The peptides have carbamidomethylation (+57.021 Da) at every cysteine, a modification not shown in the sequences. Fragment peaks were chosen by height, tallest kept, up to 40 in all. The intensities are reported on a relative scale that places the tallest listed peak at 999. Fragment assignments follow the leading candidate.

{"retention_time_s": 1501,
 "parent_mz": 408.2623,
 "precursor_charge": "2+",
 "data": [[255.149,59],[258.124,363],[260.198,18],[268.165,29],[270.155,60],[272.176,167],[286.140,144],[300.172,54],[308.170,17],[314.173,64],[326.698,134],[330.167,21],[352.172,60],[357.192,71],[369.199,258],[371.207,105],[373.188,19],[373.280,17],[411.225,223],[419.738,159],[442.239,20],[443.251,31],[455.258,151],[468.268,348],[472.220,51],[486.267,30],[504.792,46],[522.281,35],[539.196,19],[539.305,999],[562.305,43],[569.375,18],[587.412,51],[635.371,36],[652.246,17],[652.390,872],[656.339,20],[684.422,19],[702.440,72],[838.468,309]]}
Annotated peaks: 702.440 [y6] | 587.412 [y5] | 443.251 [b4] | 330.167 [b3] | 684.422 [y6-H2O] | 260.198 [y2] | 373.280 [y3]
Candidates:
  LDTLLLK (good, 90%)
Monoisotopic mass: 814.5164 Da
Error: -7.8 ppm
From protein: Efflux transporter, RND family, MFP subunit (MXAN_0666, Q1DEI9)
Precursor neutral mass: 814.510 Da
Residues the ladder does not order: L6-K7
Further peaks fit a co-eluting peptide: VDVAWLAVHGR, charge 3, m/z 408.23; its peaks: 314.173 [b3] | 369.199 [y3] | 468.268 [y4] | 539.305 [y5] | 652.390 [y6] | 838.468 [y7]

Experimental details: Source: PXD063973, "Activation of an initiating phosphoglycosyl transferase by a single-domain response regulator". The sample was sourced from Myxococcus xanthus DK 1622. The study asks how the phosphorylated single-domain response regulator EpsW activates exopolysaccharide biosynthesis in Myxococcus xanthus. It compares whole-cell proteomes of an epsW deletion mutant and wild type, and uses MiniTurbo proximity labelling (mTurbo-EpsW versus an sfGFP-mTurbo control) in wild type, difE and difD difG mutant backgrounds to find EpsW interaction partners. Sample conditions: strain: DK1622 background; material: cells. enzyme=trypsin. The measurements used Orbitrap Exploris 480 as the mass spectrometer and HCD for fragmentation.